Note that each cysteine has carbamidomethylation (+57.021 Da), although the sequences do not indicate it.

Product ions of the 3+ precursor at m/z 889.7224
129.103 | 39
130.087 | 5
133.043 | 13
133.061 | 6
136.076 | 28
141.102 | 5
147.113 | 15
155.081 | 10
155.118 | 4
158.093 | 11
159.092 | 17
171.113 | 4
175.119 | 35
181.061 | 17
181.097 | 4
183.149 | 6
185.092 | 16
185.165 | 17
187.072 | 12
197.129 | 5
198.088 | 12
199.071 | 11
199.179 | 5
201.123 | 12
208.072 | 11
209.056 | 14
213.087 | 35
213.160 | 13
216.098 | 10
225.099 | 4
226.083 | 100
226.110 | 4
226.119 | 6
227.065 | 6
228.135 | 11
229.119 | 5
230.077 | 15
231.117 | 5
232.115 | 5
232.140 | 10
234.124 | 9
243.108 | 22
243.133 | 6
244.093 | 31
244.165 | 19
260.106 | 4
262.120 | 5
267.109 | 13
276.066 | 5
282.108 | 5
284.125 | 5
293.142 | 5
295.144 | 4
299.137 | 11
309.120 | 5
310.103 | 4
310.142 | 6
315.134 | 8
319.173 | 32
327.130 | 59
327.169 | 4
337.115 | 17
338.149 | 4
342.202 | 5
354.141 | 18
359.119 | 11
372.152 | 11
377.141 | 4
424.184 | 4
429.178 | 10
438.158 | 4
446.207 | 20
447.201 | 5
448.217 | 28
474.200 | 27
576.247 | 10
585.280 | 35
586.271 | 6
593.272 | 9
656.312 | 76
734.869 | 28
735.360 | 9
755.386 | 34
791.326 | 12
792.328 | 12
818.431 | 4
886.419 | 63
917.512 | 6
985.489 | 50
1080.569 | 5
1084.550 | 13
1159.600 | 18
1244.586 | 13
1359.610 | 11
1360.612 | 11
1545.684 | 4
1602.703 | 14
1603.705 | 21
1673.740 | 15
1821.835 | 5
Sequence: MNQPDNFFAGGEDCVVMVAHESGR
Match confidence: secure, 98%
Formula: C111H167N33O38S3
Theoretical neutral mass: 2666.1312 Da
Share of listed intensity explained: 51%
Cleavages seen: 15 of 23
Protein's organism: Felis catus
Order taken from the database: M1-F8, G11-E12
Identified fragments: 133.043 = Imm-C(cam) | 158.093 = y1-NH3 | 175.119 = y1 | 216.098 = y4-NH3(2+) | 226.083 = internal-GGE-H2O | 232.140 = y2 | 244.093 = internal-GGE | 293.142 = y5(2+) | 319.173 = y3 | 327.130 = internal-PDN | 338.149 = internal-AHE | 354.141 = internal-HES | 359.119 = internal-GGED | 448.217 = y4 | 474.200 = internal-PDNF | 585.280 = y5 | 656.312 = y6 | 755.386 = y7 | 886.419 = y8 | 985.489 = y9 | 1084.550 = y10 | 1244.586 = y11 | 1359.610 = y12 | 1360.612 = y12 isotope | 1545.684 = y14 | 1602.703 = y15 | 1603.705 = y15 isotope | 1673.740 = y16

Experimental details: Source species: Felis catus. The digest was prepared with trypsin. Fragment spectra were generated by HCD and measured on Q Exactive HF.